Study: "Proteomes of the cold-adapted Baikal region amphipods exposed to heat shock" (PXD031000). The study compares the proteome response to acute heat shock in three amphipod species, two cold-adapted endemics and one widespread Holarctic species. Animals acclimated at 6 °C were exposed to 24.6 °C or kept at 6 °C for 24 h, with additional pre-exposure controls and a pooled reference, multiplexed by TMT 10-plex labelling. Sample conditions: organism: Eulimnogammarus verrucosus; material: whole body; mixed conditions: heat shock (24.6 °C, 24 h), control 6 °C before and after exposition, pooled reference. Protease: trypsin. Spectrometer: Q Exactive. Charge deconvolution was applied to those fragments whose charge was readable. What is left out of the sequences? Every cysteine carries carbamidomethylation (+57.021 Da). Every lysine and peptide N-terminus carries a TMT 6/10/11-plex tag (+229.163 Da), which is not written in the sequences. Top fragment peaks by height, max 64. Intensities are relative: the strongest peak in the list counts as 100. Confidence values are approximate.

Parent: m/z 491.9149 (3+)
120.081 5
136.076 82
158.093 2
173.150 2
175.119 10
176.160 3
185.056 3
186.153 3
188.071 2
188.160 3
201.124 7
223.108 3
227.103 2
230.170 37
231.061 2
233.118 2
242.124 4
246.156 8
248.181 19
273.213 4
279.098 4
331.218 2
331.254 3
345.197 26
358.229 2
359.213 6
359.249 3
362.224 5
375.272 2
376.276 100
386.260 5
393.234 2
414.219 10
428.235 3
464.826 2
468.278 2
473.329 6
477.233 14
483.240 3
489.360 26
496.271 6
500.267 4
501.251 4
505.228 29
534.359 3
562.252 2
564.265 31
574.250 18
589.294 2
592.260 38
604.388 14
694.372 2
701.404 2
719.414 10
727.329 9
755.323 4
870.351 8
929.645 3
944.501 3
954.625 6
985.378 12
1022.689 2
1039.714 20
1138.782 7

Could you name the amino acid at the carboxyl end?
Lysine, symbol K.

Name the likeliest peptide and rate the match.
DCSYDDIK, high, 99%

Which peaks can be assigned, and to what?
  136.076 immonium Y
  230.170 whole tag
  231.061 internal-DD
  279.098 internal-YD
  345.197 b1+
  359.249 y1-NH3+
  376.276 y1+
  477.233 a2+
  489.360 y2+
  505.228 b2+
  564.265 a3+
  574.250 b3-H2O+
  592.260 b3+
  604.388 y3+
  701.404 y4-H2O+
  719.414 y4+
  727.329 a4+
  755.323 b4+
  870.351 b5+
  985.378 b6+

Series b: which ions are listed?
b1, b2, b3, b4, b5 and b6.

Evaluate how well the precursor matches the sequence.
Since the calculated m/z is 491.9147, the error works out to +0.4 ppm.